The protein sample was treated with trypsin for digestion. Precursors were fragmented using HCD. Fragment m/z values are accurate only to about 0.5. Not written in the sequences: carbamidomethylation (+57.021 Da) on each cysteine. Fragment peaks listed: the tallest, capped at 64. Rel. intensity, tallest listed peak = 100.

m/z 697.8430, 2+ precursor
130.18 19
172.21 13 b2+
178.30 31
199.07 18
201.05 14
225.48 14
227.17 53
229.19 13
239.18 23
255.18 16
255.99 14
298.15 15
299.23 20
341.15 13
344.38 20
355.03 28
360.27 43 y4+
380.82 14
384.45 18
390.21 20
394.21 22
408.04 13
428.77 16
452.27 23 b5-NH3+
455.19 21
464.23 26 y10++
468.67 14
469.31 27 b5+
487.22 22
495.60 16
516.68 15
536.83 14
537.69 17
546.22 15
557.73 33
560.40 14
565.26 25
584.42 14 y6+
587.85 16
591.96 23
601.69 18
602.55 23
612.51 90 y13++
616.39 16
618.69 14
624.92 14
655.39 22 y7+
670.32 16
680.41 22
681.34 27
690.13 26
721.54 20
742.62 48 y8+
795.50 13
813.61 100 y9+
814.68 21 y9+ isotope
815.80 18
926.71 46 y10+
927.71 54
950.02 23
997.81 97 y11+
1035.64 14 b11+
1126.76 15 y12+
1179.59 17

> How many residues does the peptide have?
It has 15 residues.

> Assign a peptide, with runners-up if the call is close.
GNPEALASASHGAGR
Estimated probability: 99%

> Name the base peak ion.
m/z: 813.61 | Ion: y9+ | Description: the last 9 residues (ASASHGAGR), charge 1+

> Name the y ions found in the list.
y4, y6, y7, y8, y9, y10, y11, y12 and y13.

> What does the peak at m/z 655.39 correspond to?
The peak at m/z 655.39 is assigned to y7+, which represents the last 7 residues (ASHGAGR), charge 1+.